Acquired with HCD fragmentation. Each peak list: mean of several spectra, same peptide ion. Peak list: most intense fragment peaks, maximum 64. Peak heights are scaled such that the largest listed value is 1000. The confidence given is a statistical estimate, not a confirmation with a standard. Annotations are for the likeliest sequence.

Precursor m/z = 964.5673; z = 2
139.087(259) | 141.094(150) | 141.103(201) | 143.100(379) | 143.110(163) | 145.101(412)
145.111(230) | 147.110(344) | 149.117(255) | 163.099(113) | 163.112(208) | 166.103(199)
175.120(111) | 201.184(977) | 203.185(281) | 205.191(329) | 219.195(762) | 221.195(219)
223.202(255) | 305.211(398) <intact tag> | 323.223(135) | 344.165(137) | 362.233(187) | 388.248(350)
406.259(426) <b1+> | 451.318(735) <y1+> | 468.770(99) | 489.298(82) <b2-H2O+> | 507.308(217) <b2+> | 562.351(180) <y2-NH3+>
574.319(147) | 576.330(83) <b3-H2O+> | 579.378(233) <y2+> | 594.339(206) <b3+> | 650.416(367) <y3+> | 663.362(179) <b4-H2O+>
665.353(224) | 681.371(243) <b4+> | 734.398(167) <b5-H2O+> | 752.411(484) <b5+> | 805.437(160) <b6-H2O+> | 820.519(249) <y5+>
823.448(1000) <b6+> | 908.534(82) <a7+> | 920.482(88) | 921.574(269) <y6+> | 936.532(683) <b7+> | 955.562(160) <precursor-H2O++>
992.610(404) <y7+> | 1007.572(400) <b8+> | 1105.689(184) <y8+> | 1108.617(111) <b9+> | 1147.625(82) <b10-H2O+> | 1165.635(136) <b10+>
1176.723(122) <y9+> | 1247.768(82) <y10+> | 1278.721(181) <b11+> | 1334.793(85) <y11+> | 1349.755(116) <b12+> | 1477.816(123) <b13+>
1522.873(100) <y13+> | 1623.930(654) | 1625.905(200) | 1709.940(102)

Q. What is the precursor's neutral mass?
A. 1927.120 Da, where the mass equals 2 times (m/z − 1.00728).

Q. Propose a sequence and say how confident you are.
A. [iTRAQ8plex]-TTSSAAIATGLAQK[iTRAQ8plex], probability 0.99

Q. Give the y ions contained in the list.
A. y1, y2, y3, y5, y6, y7, y8, y9, y10, y11 and y13.